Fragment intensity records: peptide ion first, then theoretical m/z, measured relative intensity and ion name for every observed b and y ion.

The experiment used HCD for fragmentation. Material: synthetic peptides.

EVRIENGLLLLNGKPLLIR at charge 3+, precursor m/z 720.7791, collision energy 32
* (175.119;177) [y1]
* (455.795;104) [y8^2]
* (456.251;263) [b8^2]
* (512.337;92) [y9^2]
* (512.793;71) [b9^2]
* (611.424;1000) [y5]
* (627.346;70) [b5]
* (798.410;327) [b7]
* (910.583;660) [y8]
* (911.495;784) [b8]
* (1023.667;438) [y9]
* (1024.579;873) [b9]
* (1136.751;136) [y10]
* (1137.663;734) [b10]
* (1250.747;227) [b11]

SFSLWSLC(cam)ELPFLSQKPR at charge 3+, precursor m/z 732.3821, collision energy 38
* (175.119;82) [y1]
* (235.108;267) [b2]
* (272.172;147) [y2]
* (322.140;186) [b3]
* (364.724;9) [y6^2]
* (400.267;44) [y3]
* (435.224;9) [b4]
* (438.259;9) [y7^2]
* (486.785;144) [y8^2]
* (528.325;49) [y4]
* (543.327;30) [y9^2]
* (615.357;189) [y5]
* (621.303;24) [b5]
* (687.864;22) [y11^2]
* (708.335;9) [b6]
* (728.441;119) [y6]
* (744.406;7) [y12^2]
* (787.922;20) [y13^2]
* (875.510;93) [y7]
* (880.961;7) [y14^2]
* (972.562;1000) [y8]
* (1085.647;154) [y9]
* (1214.689;91) [y10]
* (1374.720;91) [y11]
* (1487.804;11) [y12]

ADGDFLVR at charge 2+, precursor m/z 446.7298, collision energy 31
* (175.119;322) [y1]
* (187.071;348) [b2]
* (244.093;34) [b3]
* (267.674;20) [y4^2]
* (274.187;256) [y2]
* (359.120;37) [b4]
* (387.271;330) [y3]
* (411.211;20) [y7^2]
* (534.340;768) [y4]
* (649.367;231) [y5]
* (706.388;1000) [y6]
* (821.415;606) [y7]

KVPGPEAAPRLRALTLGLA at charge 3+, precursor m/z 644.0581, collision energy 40
* (203.139;35) [y2]
* (228.171;59) [b2]
* (260.160;12) [y3]
* (340.192;4) [b7^2]
* (373.245;6) [y4]
* (502.288;9) [b10^2]
* (558.830;13) [b11^2]
* (590.880;25) [y11^2]
* (626.398;32) [y12^2]
* (661.917;159) [y13^2]
* (726.438;32) [y14^2]
* (728.941;15) [b14^2]
* (774.965;147) [y15^2]
* (803.475;413) [y16^2]
* (814.515;12) [y8]
* (852.002;1000) [y17^2]
* (901.536;43) [y18^2]
* (927.599;17) [y9]

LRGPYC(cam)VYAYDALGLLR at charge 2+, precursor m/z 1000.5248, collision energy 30
* (175.119;308) [y1]
* (270.192;173) [b2]
* (288.203;38) [y2]
* (327.214;51) [b3]
* (458.309;59) [y4]
* (571.393;36) [y5]
* (642.430;1000) [y6]
* (715.332;42) [b12^2]
* (757.457;47) [y7]
* (800.385;89) [b14^2]
* (865.932;135) [y15^2]
* (920.520;85) [y8]
* (943.983;34) [y16^2]
* (1080.530;32) [b9]
* (1154.620;189) [y10]
* (1243.593;47) [b10]
* (1253.689;98) [y11]
* (1358.620;667) [b11]
* (1413.719;62) [y12]
* (1429.657;75) [b12]
* (1673.836;57) [y14]
* (1730.857;136) [y15]
* (1825.931;63) [b16]

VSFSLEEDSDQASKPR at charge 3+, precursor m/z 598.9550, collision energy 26
* (175.119;7) [y1]
* (187.108;274) [b2]
* (272.172;140) [y2]
* (279.672;10) [y5^2]
* (334.176;18) [b3]
* (343.701;21) [y6^2]
* (400.267;42) [y3]
* (421.208;53) [b4]
* (444.730;58) [y8^2]
* (487.299;71) [y4]
* (502.244;107) [y9^2]
* (534.292;8) [b5]
* (558.336;56) [y5]
* (566.765;250) [y10^2]
* (631.286;642) [y11^2]
* (663.335;5) [b6]
* (686.394;77) [y6]
* (687.828;572) [y12^2]
* (731.344;946) [y13^2]
* (801.421;42) [y7]
* (804.879;1000) [y14^2]
* (848.395;882) [y15^2]
* (888.453;68) [y8]
* (1003.480;73) [y9]
* (1132.523;64) [y10]
* (1261.566;43) [y11]